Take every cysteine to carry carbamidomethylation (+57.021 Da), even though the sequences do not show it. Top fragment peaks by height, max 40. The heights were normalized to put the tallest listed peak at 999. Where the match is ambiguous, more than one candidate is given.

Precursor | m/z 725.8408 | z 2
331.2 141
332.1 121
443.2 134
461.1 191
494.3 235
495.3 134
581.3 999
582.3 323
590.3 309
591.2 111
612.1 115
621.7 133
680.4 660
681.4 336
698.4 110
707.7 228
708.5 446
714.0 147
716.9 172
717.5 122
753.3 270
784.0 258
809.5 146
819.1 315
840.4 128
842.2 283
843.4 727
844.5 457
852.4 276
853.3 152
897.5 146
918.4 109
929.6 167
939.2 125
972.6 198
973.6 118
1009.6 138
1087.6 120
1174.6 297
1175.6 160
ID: EFSDEYVSYAIK - 99%
Mods: none
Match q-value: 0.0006
Protein's organism: Staphylococcus aureus
Observed mass: 1449.667 Da
Explained peaks: {"y3": 331.2, "b4-H2O": 461.1, "y4": 494.3, "y5": 581.3, "y5 iso1": 582.3, "b5-H2O": 590.3, "b5-H2O iso1": 591.2, "y6": 680.4, "y6 iso1": 681.4, "p-H2O^2": 716.9, "b6-H2O": 753.3, "y7": 843.4, "y7 iso1": 844.5, "b7-H2O": 852.4, "b7-H2O iso1": 853.3, "y8": 972.6, "y8 iso1": 973.6, "y9": 1087.6, "y10": 1174.6, "y10 iso1": 1175.6}

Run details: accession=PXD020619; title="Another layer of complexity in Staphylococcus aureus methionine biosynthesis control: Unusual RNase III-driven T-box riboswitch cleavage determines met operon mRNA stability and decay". The specimen is from Staphylococcus aureus subsp. aureus str. Newman. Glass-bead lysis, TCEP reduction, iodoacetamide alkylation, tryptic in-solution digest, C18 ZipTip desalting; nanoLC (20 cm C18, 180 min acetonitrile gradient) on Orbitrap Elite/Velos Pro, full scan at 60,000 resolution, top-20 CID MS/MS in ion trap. The sample: strain: Newman; material: cells; medium: chemically defined medium without methionine; treatment: methionine addition after methionine deprivation; dose: 10 mM methionine. Digested with trypsin. Expect fragment mass errors of up to 0.5 m/z.